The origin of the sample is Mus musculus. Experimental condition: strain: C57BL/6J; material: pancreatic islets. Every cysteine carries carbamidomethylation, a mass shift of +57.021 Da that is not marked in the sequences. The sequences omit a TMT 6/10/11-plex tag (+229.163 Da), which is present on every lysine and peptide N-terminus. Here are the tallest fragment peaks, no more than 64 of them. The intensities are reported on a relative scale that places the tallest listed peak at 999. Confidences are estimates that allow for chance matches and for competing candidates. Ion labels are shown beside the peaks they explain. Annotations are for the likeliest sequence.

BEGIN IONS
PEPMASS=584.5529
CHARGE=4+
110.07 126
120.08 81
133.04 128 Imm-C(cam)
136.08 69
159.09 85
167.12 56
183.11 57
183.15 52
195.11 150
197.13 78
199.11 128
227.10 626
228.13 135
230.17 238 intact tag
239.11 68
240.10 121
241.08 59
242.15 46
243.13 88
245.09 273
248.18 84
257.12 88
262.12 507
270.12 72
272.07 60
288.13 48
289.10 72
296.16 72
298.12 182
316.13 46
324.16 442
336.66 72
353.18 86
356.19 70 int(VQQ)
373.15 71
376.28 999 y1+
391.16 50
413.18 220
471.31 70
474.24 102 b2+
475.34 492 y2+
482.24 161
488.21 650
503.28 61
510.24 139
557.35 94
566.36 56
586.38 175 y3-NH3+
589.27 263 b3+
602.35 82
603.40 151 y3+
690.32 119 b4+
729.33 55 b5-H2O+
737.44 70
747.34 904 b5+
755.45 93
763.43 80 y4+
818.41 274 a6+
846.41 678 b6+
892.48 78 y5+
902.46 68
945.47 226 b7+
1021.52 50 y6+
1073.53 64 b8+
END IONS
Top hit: EN(deam)DTGVVQQLEECQVK
Certainty: very high, 99%
Alternative assignments: n/a
PTMs: deamidation on N2
Calculated monoisotopic mass: 2334.1779 Da
Precursor mass error: +2.0 ppm
Explained intensity: 46%
Cleavages seen: 13 of 15
From protein: Ectonucleoside triphosphate diphosphohydrolase 1 (Entpd1, P55772)
Position in protein: 72-87
Stretches of unproven order: E1-N2, Q9-L10